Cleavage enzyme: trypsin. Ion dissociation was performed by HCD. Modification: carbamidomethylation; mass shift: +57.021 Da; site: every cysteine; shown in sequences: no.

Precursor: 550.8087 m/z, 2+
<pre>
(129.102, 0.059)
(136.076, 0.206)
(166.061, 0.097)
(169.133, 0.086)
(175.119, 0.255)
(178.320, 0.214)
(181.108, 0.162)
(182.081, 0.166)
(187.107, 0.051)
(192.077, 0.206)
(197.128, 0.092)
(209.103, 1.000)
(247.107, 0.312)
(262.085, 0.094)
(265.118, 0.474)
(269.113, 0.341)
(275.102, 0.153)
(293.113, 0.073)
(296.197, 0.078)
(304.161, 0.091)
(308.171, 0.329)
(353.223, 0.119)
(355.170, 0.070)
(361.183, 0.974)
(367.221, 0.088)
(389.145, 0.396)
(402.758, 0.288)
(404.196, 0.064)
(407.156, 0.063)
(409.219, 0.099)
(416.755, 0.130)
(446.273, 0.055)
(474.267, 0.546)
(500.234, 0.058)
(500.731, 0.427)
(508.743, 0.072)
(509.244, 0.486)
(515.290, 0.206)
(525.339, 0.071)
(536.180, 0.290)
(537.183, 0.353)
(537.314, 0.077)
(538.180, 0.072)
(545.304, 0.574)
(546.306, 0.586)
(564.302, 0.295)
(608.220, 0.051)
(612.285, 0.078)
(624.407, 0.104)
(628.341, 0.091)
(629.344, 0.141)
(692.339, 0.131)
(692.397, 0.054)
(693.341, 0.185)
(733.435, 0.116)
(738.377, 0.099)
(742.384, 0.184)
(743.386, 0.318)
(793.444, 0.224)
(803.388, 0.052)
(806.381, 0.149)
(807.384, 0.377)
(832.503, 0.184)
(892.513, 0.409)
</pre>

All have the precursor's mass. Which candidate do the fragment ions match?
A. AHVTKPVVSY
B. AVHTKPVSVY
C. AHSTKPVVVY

Option A, AHVTKPVVSY. The matched b and y ions number 15 for A, 10 for B and 4 for C.

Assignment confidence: 99%
Annotated peaks: b2 209.103, y8 892.513, y2 269.113, b3 308.171, y5 564.302, y7 793.444, immonium Y 136.076, y9 2+ 515.290, b8 832.503, y1 182.081, a2 181.108, b8 2+ 416.755, b7 733.435, b4 409.219, b7 2+ 367.221, internal PVV 296.197, b5 537.314, y6 692.397